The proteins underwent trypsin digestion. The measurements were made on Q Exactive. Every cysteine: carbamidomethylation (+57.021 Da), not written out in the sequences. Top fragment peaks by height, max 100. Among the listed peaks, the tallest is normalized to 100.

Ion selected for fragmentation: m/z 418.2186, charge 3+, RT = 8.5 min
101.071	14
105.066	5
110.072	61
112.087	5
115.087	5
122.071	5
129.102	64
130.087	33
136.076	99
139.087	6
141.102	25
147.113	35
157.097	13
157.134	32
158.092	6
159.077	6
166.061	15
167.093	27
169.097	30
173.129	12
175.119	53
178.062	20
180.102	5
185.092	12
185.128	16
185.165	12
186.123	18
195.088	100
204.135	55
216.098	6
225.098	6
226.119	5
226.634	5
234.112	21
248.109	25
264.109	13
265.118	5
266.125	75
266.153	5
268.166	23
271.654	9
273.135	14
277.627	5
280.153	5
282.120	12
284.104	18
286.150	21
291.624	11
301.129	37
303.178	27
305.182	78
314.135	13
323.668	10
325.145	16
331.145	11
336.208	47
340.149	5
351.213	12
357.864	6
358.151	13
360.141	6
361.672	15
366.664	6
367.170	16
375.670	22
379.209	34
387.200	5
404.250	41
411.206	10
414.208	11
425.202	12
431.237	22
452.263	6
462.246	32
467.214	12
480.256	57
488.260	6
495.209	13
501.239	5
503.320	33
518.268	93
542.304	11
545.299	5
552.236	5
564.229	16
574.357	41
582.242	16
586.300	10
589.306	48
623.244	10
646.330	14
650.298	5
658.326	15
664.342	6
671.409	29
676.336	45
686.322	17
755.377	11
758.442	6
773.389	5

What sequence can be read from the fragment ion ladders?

Precursor record: m/z 418.2186 | charge 3+ | neutral mass 1251.634 Da.

Starting from water plus a proton (19.018), the y series reads from the C-terminus:
y1 175.119: +156.101 = R
y2 303.178: +128.059 = Q
y3 431.237: +128.059 = Q
y4 518.268: +87.031 = S
y5 589.306: +71.038 = A
y6 676.336: +87.030 = S
y7 773.389: +97.053 = P
Subtracting the last y ion from MH+: 479.25 = a gap that this step does not resolve

With a proton (1.007) as the starting point, the b ladder from the N-terminus reads:
b2 195.088: +194.081 = tentatively G + H, order unknown
b3 266.125: +71.037 = A
b4 379.209: +113.084 = L/I
b5 480.256: +101.047 = T
b7 664.342: +184.086 = tentatively P + S, order unknown

Sequence with mass gaps: {194.081}ALTPSASQQR. Each L may be isoleucine.

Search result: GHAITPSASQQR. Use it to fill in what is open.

194.081 = GH (calculated 194.080)
Whole peptide: calculated 1251.632 Da, measured 1251.634.

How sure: 99%
Peak identities:
101.071	imm(Q)
110.072	imm(H)
112.087	imm(R-17)
158.092	y1-17
167.093	a2
175.119	y1
195.088	b2
266.125	b3
280.153	b6-18^2
286.150	y2-17
303.178	y2
323.668	b7-18^2
351.213	a4
379.209	b4
387.200	y7^2
414.208	y3-17
431.237	y3
452.263	a5
462.246	b5-18
480.256	b5
501.239	y4-17
518.268	y4
589.306	y5
646.330	b7-18
658.326	y6-18
664.342	b7
676.336	y6
755.377	y7-18
773.389	y7